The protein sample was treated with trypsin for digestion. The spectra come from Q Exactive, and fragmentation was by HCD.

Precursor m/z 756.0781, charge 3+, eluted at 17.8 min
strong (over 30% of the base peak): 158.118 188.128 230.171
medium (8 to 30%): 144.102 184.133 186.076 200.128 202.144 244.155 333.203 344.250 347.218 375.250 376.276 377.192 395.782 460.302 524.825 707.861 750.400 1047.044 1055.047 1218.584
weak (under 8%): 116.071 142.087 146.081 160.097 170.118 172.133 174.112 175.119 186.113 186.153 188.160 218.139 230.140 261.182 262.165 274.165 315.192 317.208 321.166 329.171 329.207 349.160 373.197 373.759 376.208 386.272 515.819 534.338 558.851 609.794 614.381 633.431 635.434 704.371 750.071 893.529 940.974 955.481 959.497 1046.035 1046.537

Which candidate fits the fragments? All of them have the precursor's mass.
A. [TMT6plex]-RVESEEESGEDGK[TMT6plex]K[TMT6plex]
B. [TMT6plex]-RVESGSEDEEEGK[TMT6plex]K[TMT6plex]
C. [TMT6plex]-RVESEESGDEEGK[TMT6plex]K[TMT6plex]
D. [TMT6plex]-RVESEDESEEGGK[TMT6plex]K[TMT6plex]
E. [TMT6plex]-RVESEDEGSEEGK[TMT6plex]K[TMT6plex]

The answer is C, [TMT6plex]-RVESEESGDEEGK[TMT6plex]K[TMT6plex].

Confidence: 99%
Assignments: 376.276 = y1+, 395.782 = y3++, 460.302 = y4++, 524.825 = y5++, 940.974 = y13++, 386.272 = b1+, 614.381 = b3+, 959.497 = b6+, 1046.537 = b7+, 1218.584 = b9+, 609.794 = b9++, 515.819 = y5-H2O++, 750.071 = p-H2O+++, 750.400 = p-NH3+++, 230.171 = tag ion